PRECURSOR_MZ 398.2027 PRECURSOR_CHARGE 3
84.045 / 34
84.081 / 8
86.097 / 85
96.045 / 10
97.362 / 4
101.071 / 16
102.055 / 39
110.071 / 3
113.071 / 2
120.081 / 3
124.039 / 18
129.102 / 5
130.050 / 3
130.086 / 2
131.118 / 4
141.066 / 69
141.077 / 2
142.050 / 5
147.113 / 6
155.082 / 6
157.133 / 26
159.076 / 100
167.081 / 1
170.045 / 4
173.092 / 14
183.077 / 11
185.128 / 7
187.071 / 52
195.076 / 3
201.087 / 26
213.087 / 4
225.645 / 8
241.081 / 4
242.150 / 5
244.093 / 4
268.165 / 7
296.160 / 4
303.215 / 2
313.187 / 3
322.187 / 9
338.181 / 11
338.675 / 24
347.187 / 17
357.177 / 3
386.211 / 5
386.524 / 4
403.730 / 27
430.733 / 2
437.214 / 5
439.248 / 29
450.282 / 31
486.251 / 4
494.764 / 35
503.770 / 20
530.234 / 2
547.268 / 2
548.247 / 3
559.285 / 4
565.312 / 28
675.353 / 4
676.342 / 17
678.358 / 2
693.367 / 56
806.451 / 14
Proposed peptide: GEEAIQDFRK (99%)
Chemical formula: C51H81N15O18
Error: -1.8 ppm
Backbone bonds with an ion: 8 of 9
Source protein: 30S ribosomal protein S1 (Pden_3786, A1B8K8)
Position in protein: 419-428
Observed mass: 1191.586 Da
Residues the ladder does not order: G1-E2
Peaks accounted for:
y1	147.113
y2	303.215
y3	450.282
y3++	225.645
y4	565.312
y5	693.367
y5++	347.187
y6	806.451
y6++	403.730
y7++	439.248
y8++	503.770
b2	187.071
y1-H2O	129.102
y1-NH3	130.086
y5-H2O	675.353
y5-NH3	676.342
y5-H2O++	338.181
y5-NH3++	338.675
y7-NH3++	430.733
y8-H2O++	494.764
y9-H2O++	559.285
a2	159.076
internal AI-CO	157.133
internal EA-CO	173.092
internal EA-H2O	183.077
internal AI	185.128
internal EA	201.087
internal IQ	242.150
internal QD	244.093
internal AIQ	313.187
internal IQD	357.177
immonium E-H2O	84.045
immonium K-NH3	84.081
immonium L/I	86.097
immonium Q	101.071
immonium E	102.055
immonium F	120.081

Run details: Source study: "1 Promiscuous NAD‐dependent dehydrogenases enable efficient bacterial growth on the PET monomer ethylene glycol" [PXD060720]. The sample was taken from Paracoccus denitrificans SD1. Sample conditions: material: cells. Proteolytic enzyme: trypsin. Spectra were acquired by HCD fragmentation; the instrument was Orbitrap Exploris 480.